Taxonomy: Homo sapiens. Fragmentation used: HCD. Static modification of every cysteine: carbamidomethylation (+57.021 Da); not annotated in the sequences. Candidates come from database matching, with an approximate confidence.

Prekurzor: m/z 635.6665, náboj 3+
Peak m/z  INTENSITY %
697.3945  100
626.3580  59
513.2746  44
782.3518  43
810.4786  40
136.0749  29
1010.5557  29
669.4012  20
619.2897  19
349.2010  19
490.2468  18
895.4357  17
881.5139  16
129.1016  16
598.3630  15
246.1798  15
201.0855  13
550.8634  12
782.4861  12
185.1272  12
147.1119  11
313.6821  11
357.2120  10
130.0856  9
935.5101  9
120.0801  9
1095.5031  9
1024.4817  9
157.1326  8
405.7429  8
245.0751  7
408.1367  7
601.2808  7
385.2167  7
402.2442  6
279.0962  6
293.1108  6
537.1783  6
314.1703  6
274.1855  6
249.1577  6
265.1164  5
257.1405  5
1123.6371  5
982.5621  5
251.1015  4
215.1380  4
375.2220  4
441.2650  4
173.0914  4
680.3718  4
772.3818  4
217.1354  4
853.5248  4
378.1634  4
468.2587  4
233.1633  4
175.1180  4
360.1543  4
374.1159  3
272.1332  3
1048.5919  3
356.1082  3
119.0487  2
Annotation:
b6 697.39
b5 626.36
b4 513.27
y6 782.35
b7 810.48
Y immonium 136.07
b9 1010.56
a6 669.40
y5 619.29
b6++ 349.20
y4 490.25
y7 895.44
b8 881.51
y1-H2O 129.10
a5 598.36
y2 246.18
internal-AE 201.09
a7 782.49
internal-LA 185.13
y1 147.11
b5++ 313.68
y3-H2O 357.21
y1-NH3 130.09
y8 1024.48
internal-LA-CO 157.13
b7++ 405.74
internal-ED 245.08
internal-YED 408.14
y5-H2O 601.28
b3 385.22
internal-YE 293.11
internal-YEDE 537.18
internal-LAE 314.17
internal-YE-CO 265.12
b4++ 257.14
b10 1123.64
a9 982.56
y3 375.22
b8++ 441.27
internal-AE-CO 173.09
b6-NH3 680.37
a8 853.52
internal-EDE 374.12
b2 272.13
internal-EDE-H2O 356.11
Proposed sequence: RDLQLALAELYEDEVK [99%]
PTMs: none | Chemical formula: C84H137N21O29 | Calculated mass: 1903.9891 Da | Share of listed intensity explained: 87% | Cleavages seen: 14 of 15 | Protein: UBX domain-containing protein 2B (UBXN2B, Q14CS0) | Protein's organism: Homo sapiens | Observed mass: 1903.978 Da